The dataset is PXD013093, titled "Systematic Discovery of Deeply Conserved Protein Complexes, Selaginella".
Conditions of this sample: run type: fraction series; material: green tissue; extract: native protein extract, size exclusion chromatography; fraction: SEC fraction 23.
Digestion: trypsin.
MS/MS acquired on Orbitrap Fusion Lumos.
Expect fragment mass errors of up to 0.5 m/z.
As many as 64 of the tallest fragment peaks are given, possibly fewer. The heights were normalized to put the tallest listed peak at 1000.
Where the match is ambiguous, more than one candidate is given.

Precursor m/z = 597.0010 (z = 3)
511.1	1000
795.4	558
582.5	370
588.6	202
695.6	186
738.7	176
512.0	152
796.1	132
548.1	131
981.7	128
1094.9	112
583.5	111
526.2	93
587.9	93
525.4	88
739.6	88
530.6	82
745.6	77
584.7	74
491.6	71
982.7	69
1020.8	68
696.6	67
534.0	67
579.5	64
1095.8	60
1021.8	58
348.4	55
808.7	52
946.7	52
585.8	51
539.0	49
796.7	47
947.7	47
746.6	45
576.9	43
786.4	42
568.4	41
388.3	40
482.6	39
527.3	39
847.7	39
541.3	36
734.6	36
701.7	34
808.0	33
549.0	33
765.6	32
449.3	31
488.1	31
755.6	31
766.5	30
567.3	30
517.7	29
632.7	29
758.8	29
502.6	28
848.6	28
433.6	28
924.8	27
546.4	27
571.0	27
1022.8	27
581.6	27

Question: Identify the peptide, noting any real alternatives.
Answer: SILGRPDGGAGLLGHNVR
Confidence in the match: firm

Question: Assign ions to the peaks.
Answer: 388.3 y3; 491.6 b11++; 525.4 y4; 526.2 y11++; 530.6 y16+++; 548.1 b12++; 582.5 y5; 695.6 y6; 696.6 y6 iso1; 738.7 y15++; 795.4 y16++; 796.7 b8; 808.7 y7; 981.7 b11; 982.7 b11 iso1; 1094.9 b12; 1095.8 b12 iso1

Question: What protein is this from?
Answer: asparagine--tRNA ligase (SELMODRAFT_92995, D8RG18), residues 25 to 42 (other genes whose proteins hold it: 1).

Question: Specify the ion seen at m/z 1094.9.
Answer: The ion b12 gives the peak at m/z 1094.9; it corresponds to the first 12 residues (SILGRPDGGAGL), charge 1+.

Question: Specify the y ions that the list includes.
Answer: y3, y4, y5, y6, y7, y11, y15 and y16.

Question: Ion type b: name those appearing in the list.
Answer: b8, b11 and b12.